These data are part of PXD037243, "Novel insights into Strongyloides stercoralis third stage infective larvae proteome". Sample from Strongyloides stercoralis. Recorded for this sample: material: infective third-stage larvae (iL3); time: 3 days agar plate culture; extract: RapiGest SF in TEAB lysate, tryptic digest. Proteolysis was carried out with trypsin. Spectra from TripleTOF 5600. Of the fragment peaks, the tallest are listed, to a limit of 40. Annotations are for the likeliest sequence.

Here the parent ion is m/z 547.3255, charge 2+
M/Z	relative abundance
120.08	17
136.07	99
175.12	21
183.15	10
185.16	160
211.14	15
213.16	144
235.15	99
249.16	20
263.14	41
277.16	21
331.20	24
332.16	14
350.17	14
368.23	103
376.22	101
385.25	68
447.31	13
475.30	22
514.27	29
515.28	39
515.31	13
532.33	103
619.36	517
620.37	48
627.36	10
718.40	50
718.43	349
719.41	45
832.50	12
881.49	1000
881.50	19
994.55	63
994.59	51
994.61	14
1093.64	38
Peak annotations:
y7: 881.49
y5: 619.36
y6: 718.43
a2: 185.16
b2: 213.16
y4: 532.33
y3-NH3: 368.23
b3: 376.22
Imm-Y: 136.07
y3: 385.25
y8: 994.59
precursor: 1093.64
b4: 475.30
y1: 175.12
Imm-F: 120.08
int. PI: 211.14
int. YVS: 350.17
int. SFP: 332.16
int. PI-CO: 183.15
Suggested sequence: VLYVSFPIR (confidence 99%)
Modifications: none
Calculated monoisotopic mass: 1092.6332 Da
Intensity explained: 84%
Cleavages seen: 7 of 8
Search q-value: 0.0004
Measured neutral mass: 1092.636 Da